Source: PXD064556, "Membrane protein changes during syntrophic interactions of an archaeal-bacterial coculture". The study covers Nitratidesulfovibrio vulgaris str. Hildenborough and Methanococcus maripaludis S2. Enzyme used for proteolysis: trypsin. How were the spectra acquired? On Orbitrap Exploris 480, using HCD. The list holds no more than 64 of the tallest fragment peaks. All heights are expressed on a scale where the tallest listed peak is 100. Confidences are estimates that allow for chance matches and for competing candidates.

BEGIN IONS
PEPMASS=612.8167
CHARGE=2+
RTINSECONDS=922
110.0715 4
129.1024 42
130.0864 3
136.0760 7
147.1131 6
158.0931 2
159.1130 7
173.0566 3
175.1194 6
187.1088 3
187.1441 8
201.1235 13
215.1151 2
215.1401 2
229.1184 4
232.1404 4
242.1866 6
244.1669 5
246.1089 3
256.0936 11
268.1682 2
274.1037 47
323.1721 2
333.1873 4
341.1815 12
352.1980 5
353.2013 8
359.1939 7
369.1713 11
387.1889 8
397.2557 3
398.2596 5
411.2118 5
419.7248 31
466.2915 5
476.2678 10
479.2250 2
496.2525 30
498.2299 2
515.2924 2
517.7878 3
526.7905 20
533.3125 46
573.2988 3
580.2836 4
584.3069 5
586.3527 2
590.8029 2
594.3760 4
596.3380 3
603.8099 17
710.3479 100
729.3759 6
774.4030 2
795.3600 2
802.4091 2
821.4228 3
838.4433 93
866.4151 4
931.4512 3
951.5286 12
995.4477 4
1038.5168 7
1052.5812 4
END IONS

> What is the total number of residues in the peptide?
11 residues.

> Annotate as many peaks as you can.
y1 +R at 175.1194, y2 +G at 232.1404, y3 +T at 333.1873, y4 +Y at 496.2525, y6 +VD at 710.3479, y7 +K at 838.4433, y7++ at 419.7248, y8 +I at 951.5286, y8++ at 476.2678, y9 +T at 1052.5812, y9++ at 526.7905, y10++ +D at 584.3069, b2 +GD at 173.0566, b3 +T at 274.1037, b4 +I at 387.1889, b7 +KVD at 729.3759, y1-NH3 at 158.0931, y2-NH3 at 215.1151, y4-NH3 at 479.2250, y7-NH3 at 821.4228, y7-NH3++ at 411.2118, y9-H2O++ at 517.7878, b3-H2O at 256.0936, b6-H2O at 596.3380, a3 at 246.1089, a4 at 359.1939, prec-H2O++ at 603.8099, internal TI-CO at 187.1441, internal TI at 215.1401, internal IK at 242.1866, imm(Y) at 136.0760

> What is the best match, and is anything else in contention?
GDTIKVDYTGR - 99%